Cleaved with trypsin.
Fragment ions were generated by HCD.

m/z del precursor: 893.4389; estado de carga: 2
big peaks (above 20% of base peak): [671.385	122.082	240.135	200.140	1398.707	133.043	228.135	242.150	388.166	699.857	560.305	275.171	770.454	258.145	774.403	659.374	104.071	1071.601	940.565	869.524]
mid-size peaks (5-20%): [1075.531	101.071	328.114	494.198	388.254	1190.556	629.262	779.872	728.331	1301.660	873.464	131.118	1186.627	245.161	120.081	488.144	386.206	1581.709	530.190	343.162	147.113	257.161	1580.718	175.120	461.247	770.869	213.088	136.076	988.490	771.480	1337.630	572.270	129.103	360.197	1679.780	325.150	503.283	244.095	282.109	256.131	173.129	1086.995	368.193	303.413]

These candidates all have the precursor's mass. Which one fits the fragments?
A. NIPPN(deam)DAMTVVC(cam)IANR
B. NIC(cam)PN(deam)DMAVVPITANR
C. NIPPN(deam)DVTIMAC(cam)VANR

Option B: NIC(cam)PN(deam)DMAVVPITANR.

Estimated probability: 99%
Fragment ions: 175.120 y1; 360.197 y3; 461.247 y4; 671.385 y6; 770.454 y7; 869.524 y8; 940.565 y9; 1071.601 y10; 1186.627 y11; 1301.660 y12; 1398.707 y13; 699.857 y13++; 779.872 y14++; 228.135 b2; 388.166 b3; 770.869 y14-H2O++; 200.140 a2; 328.114 int(PN(deam)D); 488.144 int(C(cam)PN(deam)D); 530.190 int(PN(deam)DMA); 629.262 int(PN(deam)DMAV); 133.043 immonium C(cam)